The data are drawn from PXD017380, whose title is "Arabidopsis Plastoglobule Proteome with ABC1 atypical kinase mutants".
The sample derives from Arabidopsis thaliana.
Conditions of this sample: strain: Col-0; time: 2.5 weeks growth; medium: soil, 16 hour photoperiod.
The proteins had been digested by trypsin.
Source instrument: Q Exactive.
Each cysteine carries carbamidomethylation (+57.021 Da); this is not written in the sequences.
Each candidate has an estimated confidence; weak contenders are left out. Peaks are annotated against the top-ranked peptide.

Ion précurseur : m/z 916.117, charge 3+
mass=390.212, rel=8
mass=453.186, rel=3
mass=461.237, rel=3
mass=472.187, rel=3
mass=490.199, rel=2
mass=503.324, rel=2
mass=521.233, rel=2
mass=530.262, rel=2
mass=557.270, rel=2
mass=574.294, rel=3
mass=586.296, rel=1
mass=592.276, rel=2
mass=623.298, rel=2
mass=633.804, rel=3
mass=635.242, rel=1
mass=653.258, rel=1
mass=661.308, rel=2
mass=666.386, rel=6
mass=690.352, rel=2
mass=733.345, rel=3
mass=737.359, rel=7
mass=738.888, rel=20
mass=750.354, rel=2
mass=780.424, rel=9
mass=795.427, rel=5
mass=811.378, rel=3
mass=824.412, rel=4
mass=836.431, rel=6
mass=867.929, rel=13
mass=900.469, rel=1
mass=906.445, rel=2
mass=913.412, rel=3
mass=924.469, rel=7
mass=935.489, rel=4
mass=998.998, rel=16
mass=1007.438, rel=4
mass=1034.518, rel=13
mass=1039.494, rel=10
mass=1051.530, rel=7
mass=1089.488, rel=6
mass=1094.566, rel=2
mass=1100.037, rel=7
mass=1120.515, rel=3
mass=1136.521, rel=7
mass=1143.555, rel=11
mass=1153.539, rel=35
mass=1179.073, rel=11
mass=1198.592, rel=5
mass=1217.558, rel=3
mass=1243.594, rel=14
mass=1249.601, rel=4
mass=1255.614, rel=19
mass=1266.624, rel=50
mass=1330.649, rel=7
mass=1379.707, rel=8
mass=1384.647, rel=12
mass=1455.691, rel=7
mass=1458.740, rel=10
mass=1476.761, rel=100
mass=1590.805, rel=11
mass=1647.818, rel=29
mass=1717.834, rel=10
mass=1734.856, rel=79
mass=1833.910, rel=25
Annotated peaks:
| m/z | ion |
|---|---|
| 461.237 | b4 |
| 503.324 | y4 |
| 530.262 | b5-18 |
| 661.308 | b6-18 |
| 666.386 | y5 |
| 690.352 | y11(2+) |
| 738.888 | y12(2+) |
| 750.354 | b7 |
| 795.427 | y6 |
| 824.412 | y14(2+) |
| 867.929 | y15(2+) |
| 913.412 | b8 |
| 924.469 | y7 |
| 998.998 | y17(2+) |
| 1034.518 | y18(2+) |
| 1039.494 | y8 |
| 1100.037 | y19(2+) |
| 1136.521 | y9-17 |
| 1143.555 | y20(2+) |
| 1153.539 | y9 |
| 1179.073 | y21(2+) |
| 1243.594 | y22(2+) |
| 1249.601 | y10-17 |
| 1266.624 | y10 |
| 1379.707 | y11 |
| 1458.740 | y12-18 |
| 1476.761 | y12 |
| 1590.805 | y13 |
| 1647.818 | y14 |
| 1717.834 | y15-17 |
| 1734.856 | y15 |
| 1833.910 | y16 |
Proposed peptide: FLEASMAYVSGNPILNDEEYDKLK (99%)
PTMs: none; Chemical formula: C123H188N28O41S; Intensity explained: 78%; Bond coverage: 19 of 23; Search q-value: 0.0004